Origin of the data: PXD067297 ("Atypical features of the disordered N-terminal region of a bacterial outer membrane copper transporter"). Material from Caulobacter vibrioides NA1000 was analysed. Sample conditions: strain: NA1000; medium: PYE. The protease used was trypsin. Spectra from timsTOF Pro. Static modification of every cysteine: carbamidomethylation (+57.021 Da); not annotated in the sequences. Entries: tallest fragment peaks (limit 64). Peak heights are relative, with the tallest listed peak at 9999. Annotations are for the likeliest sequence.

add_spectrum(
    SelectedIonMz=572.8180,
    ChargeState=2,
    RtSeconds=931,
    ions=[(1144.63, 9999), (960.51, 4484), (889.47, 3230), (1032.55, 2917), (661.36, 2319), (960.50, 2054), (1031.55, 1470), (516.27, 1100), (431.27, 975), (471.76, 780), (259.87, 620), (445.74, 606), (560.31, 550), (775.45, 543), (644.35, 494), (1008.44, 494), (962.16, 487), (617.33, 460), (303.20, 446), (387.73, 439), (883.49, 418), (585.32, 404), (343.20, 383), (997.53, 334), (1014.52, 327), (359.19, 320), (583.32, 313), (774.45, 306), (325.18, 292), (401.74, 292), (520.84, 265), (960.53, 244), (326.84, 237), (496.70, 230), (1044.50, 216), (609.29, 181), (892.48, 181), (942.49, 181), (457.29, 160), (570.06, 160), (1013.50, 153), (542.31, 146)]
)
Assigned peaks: 359.19 int(TEK), 387.73 y(7)²⁺, 431.27 y(4), 471.76 y(9)-H2O²⁺, 516.27 y(10)²⁺, 542.31 y(5)-H2O, 560.31 y(5), 585.32 b(6), 661.36 y(6), 774.45 y(7), 889.47 y(8), 942.49 y(9)-H2O, 960.51 y(9), 1014.52 y(10)-NH3, 1031.55 y(10), 1144.63 prec
Best hit: IAADLTEKGAR
Estimated probability: 99%
Next best: none
Mods: none
Precursor error: -2.9 ppm
Bonds covered: 7 of 10